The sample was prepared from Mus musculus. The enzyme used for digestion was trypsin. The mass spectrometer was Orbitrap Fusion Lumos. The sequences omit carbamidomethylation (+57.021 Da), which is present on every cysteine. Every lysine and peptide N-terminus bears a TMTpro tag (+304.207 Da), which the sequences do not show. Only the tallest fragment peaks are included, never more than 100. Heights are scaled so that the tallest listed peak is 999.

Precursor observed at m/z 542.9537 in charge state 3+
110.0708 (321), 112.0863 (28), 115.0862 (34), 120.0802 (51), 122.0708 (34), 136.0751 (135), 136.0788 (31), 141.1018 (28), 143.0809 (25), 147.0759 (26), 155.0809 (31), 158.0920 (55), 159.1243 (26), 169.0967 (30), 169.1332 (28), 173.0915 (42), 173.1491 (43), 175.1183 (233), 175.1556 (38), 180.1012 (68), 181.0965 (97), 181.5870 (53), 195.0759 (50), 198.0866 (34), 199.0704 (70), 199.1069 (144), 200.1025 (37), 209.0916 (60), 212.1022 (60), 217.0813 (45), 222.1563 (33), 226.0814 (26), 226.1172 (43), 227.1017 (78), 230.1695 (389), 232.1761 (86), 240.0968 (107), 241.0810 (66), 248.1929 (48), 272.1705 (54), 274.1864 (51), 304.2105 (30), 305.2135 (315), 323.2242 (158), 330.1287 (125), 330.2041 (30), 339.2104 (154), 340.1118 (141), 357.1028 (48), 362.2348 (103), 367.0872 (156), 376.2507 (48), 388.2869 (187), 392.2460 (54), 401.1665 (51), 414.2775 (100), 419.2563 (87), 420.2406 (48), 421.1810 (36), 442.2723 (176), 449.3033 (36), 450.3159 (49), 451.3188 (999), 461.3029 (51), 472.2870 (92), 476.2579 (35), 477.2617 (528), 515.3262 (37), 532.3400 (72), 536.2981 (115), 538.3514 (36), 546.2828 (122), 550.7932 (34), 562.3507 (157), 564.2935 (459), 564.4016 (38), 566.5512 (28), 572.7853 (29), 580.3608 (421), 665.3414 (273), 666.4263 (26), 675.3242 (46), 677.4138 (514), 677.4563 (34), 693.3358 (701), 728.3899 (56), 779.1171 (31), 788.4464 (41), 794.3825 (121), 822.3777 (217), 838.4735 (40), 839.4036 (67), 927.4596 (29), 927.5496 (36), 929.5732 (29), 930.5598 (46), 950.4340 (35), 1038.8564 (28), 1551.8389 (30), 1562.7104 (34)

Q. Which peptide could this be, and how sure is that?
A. GDSEEQPEK - 99%

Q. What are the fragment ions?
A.
199.0704,SE-H2O internal
199.1069,PE-CO internal
209.0916,PE-H2O internal
217.0813,SE internal
226.1172,QP internal
227.1017,PE internal
305.2135,tag ion
330.2041,y3-H2O^2
339.2104,y3^2
362.2348,b1
451.3188,y1
477.2617,b2
536.2981,a3
546.2828,b3-H2O
562.3507,y2-H2O
564.2935,b3
580.3608,y2
665.3414,a4
675.3242,b4-H2O
677.4138,y3
693.3358,b4
788.4464,y4-NH3
794.3825,a5
822.3777,b5
950.4340,b6